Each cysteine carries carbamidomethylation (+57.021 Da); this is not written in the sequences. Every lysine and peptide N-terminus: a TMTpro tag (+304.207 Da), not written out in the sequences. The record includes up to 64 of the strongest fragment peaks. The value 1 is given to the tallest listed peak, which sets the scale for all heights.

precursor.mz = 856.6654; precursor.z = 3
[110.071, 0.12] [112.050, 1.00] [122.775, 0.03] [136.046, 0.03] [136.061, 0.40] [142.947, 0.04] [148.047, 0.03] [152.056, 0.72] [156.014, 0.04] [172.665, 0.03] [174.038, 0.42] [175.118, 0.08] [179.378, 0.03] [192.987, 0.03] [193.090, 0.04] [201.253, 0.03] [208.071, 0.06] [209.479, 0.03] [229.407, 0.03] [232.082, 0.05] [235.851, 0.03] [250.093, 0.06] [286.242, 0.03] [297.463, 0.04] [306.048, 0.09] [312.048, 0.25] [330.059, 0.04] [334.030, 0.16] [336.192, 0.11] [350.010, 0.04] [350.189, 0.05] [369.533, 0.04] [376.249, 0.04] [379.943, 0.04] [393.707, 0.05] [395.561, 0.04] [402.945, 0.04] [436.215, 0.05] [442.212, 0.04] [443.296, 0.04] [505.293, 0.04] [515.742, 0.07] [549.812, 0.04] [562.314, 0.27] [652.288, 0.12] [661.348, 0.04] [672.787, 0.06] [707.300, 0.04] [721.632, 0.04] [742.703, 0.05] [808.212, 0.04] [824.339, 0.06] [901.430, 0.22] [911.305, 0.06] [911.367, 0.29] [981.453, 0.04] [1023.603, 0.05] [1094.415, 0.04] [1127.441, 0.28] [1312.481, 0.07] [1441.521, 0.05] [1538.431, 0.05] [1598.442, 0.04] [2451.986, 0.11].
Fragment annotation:
110.071: imm H
175.118: y1
350.189: b4 2+
376.249: b1
393.707: b5 2+
436.215: y4
442.212: b6-H2O 2+
505.293: b2
515.742: b7 2+
562.314: b3
652.288: y6
901.430: b6
911.367: y9
1127.441: y11
Suggested sequence: AEGHSDEES(ph)DSEGSDSESSSR
Match confidence: 98%
PTMs: phosphorylation on S9; Molecular formula: C88[13C]7H148N27[15N]2O52P; Precursor mass error: +0.1 ppm; Matched intensity: 26%

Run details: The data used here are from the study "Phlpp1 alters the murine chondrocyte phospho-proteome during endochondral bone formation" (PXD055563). Origin (species): Mus musculus. The sample: material: chondrocytes; extract: phosphopeptide enriched (Fe-NTA); fraction: 01. Proteins were proteolysed with trypsin. Acquisition instrument: Orbitrap Fusion Lumos.